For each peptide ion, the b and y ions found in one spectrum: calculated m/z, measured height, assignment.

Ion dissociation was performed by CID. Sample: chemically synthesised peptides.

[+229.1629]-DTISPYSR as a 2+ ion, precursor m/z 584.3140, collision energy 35
(175.119 11%) "y1"
(261.637 6%) "y4(2+)"
(262.151 3%) "y2"
(345.197 60%) "b1"
(412.219 2%) "y7(2+)"
(425.214 1%) "y3"
(446.245 28%) "b2"
(522.267 29%) "y4"
(559.329 44%) "b3"
(609.299 37%) "y5"
(646.361 100%) "b4"
(722.383 29%) "y6"
(743.414 5%) "b5"
(823.431 96%) "y7"
(906.477 49%) "b6"
(993.509 32%) "b7"

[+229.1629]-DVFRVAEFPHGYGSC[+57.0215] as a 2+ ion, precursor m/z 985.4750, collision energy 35
(323.102 1%) "y3"
(345.197 20%) "b1"
(444.266 8%) "b2"
(486.165 3%) "y4"
(523.795 7%) "b7(2+)"
(543.187 8%) "y5"
(591.334 4%) "b3"
(597.329 7%) "b8(2+)"
(645.856 10%) "b9(2+)"
(680.246 28%) "y6"
(690.312 16%) "y12(2+)"
(714.385 58%) "b10(2+)"
(742.896 40%) "b11(2+)"
(747.435 12%) "b4"
(763.846 2%) "y13(2+)"
(777.298 55%) "y7"
(813.380 9%) "y14(2+)"
(824.428 38%) "b12(2+)"
(846.503 11%) "b5"
(852.938 18%) "b13(2+)"
(896.454 46%) "b14(2+)"
(917.541 24%) "b6"
(924.367 26%) "y8"
(1046.583 83%) "b7"
(1053.409 5%) "y9"
(1124.447 8%) "y10"
(1193.652 100%) "b8"
(1223.515 6%) "y11"
(1290.704 8%) "b9"
(1379.616 5%) "y12"
(1427.763 23%) "b10"
(1484.785 4%) "b11"
(1526.685 8%) "y13"
(1625.753 17%) "y14"

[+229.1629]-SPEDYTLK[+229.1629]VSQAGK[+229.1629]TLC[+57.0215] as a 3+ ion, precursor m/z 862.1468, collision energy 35
(317.202 11%) "b1"
(543.298 8%) "b3"
(658.325 59%) "b4"
(696.892 32%) "b8(2+)"
(746.427 33%) "b9(2+)"
(750.438 14%) "y4"
(775.460 18%) "y10(2+)"
(789.943 16%) "b10(2+)"
(807.460 22%) "y5"
(821.388 6%) "b5"
(832.003 17%) "y11(2+)"
(853.972 3%) "b11(2+)"
(878.497 17%) "y6"
(882.526 4%) "y12(2+)"
(889.490 15%) "b12(2+)"
(918.001 6%) "b13(2+)"
(922.436 5%) "b6"
(964.058 100%) "y13(2+)"
(1006.555 8%) "y7"
(1021.571 16%) "y14(2+)"
(1035.520 6%) "b7"
(1086.093 2%) "y15(2+)"
(1093.587 33%) "y8"
(1096.630 2%) "b14(2+)"
(1134.619 79%) "y16(2+)"
(1147.154 1%) "b15(2+)"
(1192.656 15%) "y9"
(1203.696 1%) "b16(2+)"
(1392.777 2%) "b8"
(1491.846 2%) "b9"
(1549.914 2%) "y10"

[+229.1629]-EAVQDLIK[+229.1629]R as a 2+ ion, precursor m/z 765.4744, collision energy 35
(359.213 31%) "b1"
(379.776 11%) "y4(2+)"
(430.250 37%) "b2"
(437.290 1%) "y5(2+)"
(501.319 11%) "y6(2+)"
(529.318 29%) "b3"
(532.377 11%) "y2"
(550.853 3%) "y7(2+)"
(586.372 44%) "y8(2+)"
(645.461 8%) "y3"
(657.377 21%) "b4"
(678.419 45%) "b8(2+)"
(758.545 100%) "y4"
(772.404 94%) "b5"
(873.572 16%) "y5"
(885.488 13%) "b6"
(998.572 14%) "b7"
(1001.630 21%) "y6"
(1100.699 19%) "y7"
(1171.736 27%) "y8"
(1355.830 29%) "b8"

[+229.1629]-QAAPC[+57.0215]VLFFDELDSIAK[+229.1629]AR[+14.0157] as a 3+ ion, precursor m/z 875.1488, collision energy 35
(344.737 4%) "y4(2+)"
(358.229 19%) "b1"
(401.279 6%) "y5(2+)"
(429.266 23%) "b2"
(444.795 87%) "y6(2+)"
(500.303 57%) "b3"
(502.309 8%) "y7(2+)"
(558.851 19%) "y8(2+)"
(597.356 3%) "b4"
(617.430 12%) "y3"
(623.372 38%) "y9(2+)"
(680.885 4%) "y10(2+)"
(688.467 24%) "y4"
(754.420 17%) "y11(2+)"
(757.386 18%) "b5"
(801.551 20%) "y5"
(827.954 26%) "y12(2+)"
(856.455 87%) "b6"
(884.496 4%) "y13(2+)"
(888.583 29%) "y6"
(934.030 8%) "y14(2+)"
(969.539 40%) "b7"
(1003.610 32%) "y7"
(1014.045 3%) "y15(2+)"
(1062.572 100%) "y16(2+)"
(1098.090 38%) "y17(2+)"
(1116.607 32%) "b8"
(1133.609 22%) "y18(2+)"
(1182.637 11%) "b17(2+)"
(1218.156 31%) "b18(2+)"
(1245.736 13%) "y9"
(1263.676 7%) "b9"
(1360.763 15%) "y10"
(1378.703 21%) "b10"
(1507.745 14%) "b11"
(1654.900 4%) "y12"
(1735.856 24%) "b13"
(1767.984 2%) "y13"
(1935.972 2%) "b15"